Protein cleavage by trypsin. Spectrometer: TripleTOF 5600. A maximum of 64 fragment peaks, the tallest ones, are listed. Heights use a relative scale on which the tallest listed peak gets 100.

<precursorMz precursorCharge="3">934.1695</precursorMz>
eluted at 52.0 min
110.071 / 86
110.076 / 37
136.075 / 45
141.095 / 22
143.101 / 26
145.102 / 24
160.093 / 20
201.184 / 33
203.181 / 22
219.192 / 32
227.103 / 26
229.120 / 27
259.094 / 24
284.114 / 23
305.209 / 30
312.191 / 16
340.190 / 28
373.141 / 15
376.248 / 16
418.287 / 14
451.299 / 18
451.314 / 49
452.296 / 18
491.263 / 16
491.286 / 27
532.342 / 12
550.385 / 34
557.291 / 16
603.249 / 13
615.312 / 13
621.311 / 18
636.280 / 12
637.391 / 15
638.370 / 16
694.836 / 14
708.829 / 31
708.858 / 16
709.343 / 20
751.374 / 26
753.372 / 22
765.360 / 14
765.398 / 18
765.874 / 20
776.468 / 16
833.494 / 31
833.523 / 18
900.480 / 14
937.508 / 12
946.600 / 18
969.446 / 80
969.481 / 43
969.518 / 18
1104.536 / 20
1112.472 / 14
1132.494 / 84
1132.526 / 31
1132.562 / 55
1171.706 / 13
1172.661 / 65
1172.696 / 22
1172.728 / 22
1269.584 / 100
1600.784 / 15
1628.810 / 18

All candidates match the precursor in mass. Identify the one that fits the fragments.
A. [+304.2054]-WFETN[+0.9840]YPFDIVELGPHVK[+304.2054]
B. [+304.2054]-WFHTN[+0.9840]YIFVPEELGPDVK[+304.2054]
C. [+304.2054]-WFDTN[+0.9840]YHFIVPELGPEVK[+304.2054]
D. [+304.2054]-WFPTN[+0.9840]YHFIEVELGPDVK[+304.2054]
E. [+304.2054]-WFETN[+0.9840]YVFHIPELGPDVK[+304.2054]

C fits best.

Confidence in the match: 98%
Peaks accounted for: 451.314 is y(1), 550.385 is y(2), 776.468 is y(4), 833.494 is y(5), 946.600 is y(6), 1172.696 is y(8), 491.286 is b(1), 638.370 is b(2), 969.446 is b(5), 1132.526 is b(6), 1269.584 is b(7), 708.829 is b(8)++, 765.360 is b(9)++, 1628.810 is b(10), 110.071 is Imm-H, 136.075 is Imm-Y